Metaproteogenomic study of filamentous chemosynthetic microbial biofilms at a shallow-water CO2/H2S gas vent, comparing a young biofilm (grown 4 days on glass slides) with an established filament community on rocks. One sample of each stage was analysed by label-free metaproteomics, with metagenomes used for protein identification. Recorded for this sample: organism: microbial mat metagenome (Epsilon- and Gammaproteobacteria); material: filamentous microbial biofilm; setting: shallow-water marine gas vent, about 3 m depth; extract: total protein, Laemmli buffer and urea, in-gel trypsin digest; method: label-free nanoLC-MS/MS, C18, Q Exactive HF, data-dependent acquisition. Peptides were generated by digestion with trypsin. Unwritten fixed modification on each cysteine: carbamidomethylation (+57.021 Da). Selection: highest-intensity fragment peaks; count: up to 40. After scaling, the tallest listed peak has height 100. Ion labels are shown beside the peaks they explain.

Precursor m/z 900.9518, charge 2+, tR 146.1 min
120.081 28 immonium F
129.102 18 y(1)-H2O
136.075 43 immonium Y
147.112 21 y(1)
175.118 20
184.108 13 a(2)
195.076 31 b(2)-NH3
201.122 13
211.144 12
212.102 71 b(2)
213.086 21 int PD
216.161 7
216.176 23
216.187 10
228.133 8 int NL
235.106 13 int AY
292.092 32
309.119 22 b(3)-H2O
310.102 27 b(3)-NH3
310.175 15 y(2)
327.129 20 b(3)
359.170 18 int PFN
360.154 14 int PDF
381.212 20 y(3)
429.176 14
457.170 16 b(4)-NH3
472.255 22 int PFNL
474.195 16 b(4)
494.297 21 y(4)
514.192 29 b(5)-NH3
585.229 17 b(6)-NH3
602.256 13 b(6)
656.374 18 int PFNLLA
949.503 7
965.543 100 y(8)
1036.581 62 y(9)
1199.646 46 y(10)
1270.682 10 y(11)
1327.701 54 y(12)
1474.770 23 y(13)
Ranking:
1) NPDFGAYAPFNLLAYK - 0.99
PTMs: none | Formula: C87H121N19O23 | Intensity explained: 86% | Backbone bonds with an ion: 11 of 15 | Precursor neutral mass: 1799.889 Da | Residues whose order the peaks leave open: N1-P2, P9-L12